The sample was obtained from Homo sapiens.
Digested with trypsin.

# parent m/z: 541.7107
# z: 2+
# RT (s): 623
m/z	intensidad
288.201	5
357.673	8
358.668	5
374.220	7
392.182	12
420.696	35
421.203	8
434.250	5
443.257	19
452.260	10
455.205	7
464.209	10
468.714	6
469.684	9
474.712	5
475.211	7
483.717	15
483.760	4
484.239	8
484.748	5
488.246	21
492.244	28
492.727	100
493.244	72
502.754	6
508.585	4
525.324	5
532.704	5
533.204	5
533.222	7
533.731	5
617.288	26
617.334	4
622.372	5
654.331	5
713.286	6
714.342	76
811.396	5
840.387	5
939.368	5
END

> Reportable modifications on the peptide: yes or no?
Yes, this peptide has phosphorylation on S4.

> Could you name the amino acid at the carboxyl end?
It is arginine (R).

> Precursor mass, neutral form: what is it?
The value is 1081.407 Da, the product of (m/z − 1.00728) and 2.

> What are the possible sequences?
GSGS[+79.9663]PEDTPR
Reliability: firm, 99%
Close rivals: none

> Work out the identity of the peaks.
- 357.673: y_6++
- 392.182: y_7-H3PO4++
- 420.696: y_8-H3PO4++
- 464.209: y_9-H3PO4++
- 469.684: y_8++
- 488.246: y_4
- 492.727: prec-H3PO4++
- 532.704: prec-H2O++
- 533.204: prec-H2O++ M+1
- 617.288: y_5
- 714.342: y_6
- 840.387: y_8-H3PO4

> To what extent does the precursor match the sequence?
Calc. m/z 541.7111, error -0.8 ppm.

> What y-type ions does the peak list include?
y4, y5, y6 and y8.